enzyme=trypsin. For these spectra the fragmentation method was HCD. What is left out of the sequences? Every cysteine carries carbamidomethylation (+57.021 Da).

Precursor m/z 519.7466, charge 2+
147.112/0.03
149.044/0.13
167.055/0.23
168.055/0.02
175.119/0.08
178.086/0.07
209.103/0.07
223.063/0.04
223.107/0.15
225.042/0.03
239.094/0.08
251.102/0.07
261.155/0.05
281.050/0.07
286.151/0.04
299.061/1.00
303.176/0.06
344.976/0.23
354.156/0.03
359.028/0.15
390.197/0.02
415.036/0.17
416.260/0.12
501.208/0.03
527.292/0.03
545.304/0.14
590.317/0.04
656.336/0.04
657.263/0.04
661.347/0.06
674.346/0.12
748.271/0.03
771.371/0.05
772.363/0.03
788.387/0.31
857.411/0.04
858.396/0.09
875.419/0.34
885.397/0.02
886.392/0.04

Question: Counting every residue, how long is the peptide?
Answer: Length: 8 residues.

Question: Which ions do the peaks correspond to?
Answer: 175.119 y1 +R | 303.176 y2 +Q | 416.260 y3 +L | 545.304 y4 +E | 674.346 y5 +E | 788.387 y6 +N | 875.419 y7 +S | 251.102 b2 +YS | 286.151 y2-17 | 527.292 y4-18 | 656.336 y5-18 | 857.411 y7-18 | 858.396 y7-17 | 223.107 a2

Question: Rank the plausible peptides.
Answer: YSNEELQR
ID confidence: firm

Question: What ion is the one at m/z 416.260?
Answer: mz=416.260; ion=y3; description=the last 3 residues (LQR), charge 1+

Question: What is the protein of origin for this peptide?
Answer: Phenylalanine 4-monooxygenase (B9G79_01815, A0A1Z3N4S2, Bdellovibrio bacteriovorus), residues 483 to 490.

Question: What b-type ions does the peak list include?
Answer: b2.

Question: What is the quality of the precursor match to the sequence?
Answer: m/z calculated: 519.7462. Resulting error: +0.8 ppm.